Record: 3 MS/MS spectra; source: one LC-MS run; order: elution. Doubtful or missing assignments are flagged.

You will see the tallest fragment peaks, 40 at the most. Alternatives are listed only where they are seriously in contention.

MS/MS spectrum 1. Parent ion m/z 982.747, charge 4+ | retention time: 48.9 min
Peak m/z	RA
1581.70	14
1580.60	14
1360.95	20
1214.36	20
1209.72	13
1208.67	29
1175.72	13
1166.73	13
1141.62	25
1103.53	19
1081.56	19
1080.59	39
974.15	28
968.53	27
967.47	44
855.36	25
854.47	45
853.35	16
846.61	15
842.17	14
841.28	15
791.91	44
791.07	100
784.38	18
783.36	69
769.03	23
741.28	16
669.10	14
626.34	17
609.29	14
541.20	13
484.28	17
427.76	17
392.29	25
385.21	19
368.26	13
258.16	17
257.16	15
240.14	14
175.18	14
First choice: RAQQEQLLLQKQLQQQQQQ[+0.9840]PPSQLCTAPASSHER via the M+1 peak
Assignment confidence: very low
Competing matches: RAQQEQLLLQKQLQQQQQQPPSQ[+0.9840]LCTAPASSHER via the M+1 peak - very low; RAQQEQLLLQKQLQQQQ[+0.9840]QQPPSQLCTAPASSHER via the M+1 peak - very low; RAQQEQLLLQKQLQQQ[+0.9840]QQQPPSQLCTAPASSHER via the M+1 peak - very low
Peak assignments (best match): 175.18 y1+, 392.29 y7++, 427.76 b7++ or y8++, 484.28 b4+, 669.10 b11++, 741.28 b6+, 783.36 y7+, 784.38 y7+ iso1, 791.07 y15++, 853.35 b14++, 854.47 b7+ or y8+, 967.47 b8+, 968.53 b8+ iso1, 1080.59 b9+, 1081.56 b9+ iso1, 1166.73 y21-H2O++, 1175.72 y21++, 1208.67 b10+, 1209.72 b10+ iso1, 1580.60 y15+, 1581.70 y15+ iso1

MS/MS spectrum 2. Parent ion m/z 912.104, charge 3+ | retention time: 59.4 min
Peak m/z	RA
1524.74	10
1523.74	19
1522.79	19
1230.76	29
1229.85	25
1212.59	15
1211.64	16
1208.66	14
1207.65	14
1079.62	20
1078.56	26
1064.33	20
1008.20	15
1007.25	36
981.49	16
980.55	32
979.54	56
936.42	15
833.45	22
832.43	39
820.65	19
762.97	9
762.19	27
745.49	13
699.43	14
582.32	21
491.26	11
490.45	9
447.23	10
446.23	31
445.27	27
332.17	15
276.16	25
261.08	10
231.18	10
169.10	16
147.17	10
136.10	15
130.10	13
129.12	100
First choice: FKPAYNPYTEPSMEVFSYHQGLK via the M+1 peak
Assignment confidence: fairly high
Competing matches: none close
Modified residues: none | Elemental formula: C128H181N29O36S | Monoisotopic mass: 2732.2945 Da | Cleavages seen: 13 of 22
Peak assignments: 129.12 y1-H2O+, 136.10 immonium Y, 147.17 y1+, 276.16 b2+, 445.27 y4+, 490.45 y8++, 491.26 b8++, 582.32 y5+, 745.49 y6+, 762.19 y13++, 832.43 y7+, 833.45 y7+ iso1, 979.54 y8+, 980.55 y8+ iso1, 1007.25 y17++, 1064.33 y18++, 1078.56 y9+, 1079.62 y9+ iso1, 1207.65 y10+, 1211.64 b10+, 1212.59 b10+ iso1, 1229.85 y21++, 1522.79 y13+, 1523.74 y13+ iso1

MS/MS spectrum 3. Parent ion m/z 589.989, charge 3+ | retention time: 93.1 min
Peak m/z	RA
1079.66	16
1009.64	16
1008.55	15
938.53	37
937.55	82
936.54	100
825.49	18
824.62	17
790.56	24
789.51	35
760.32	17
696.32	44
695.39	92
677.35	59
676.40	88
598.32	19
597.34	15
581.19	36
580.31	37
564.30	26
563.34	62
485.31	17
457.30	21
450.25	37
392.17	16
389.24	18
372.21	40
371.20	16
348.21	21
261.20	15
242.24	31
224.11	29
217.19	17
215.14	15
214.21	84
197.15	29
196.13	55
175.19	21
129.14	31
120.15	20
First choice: FDEAILAALEPPEPKK
Assignment confidence: high
Competing matches: none close
Modified residues: none | Elemental formula: C82H130N18O25 | Monoisotopic mass: 1766.9455 Da | Cleavages seen: 8 of 15 | Specificity: one end was not made by the enzyme
Peak assignments: 120.15 immonium F, 129.14 y1-H2O+, 348.21 y6++, 372.21 y3+, 392.17 b3+, 597.34 y11++, 598.32 y5+, 695.39 y6+, 696.32 y6+ iso1, 760.32 b7+, 824.62 y7+, 1008.55 y9+, 1079.66 y10+

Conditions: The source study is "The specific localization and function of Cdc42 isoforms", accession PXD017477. Source organism: Homo sapiens. The study asks whether the two splice isoforms of CDC42, the ubiquitous (CDC42u) and the brain isoform (CDC42b), bind different partners. GFP-tagged constitutively active forms of each isoform, and a GFP-only control, were expressed in HEK cells and pulled down with GFP-Trap beads. Co-precipitated proteins were identified by LC-MS/MS with 4 replicates per condition. Sample details: strain: HEK; material: cell lysate; extract: GFP-Trap immunoprecipitation, on-bead trypsin/LysC digest; time: 2 days after transfection. Digestion protease: trypsin. Instrument: Orbitrap Fusion, HCD. Fragments were measured at unit resolution, so match them within 0.5 m/z.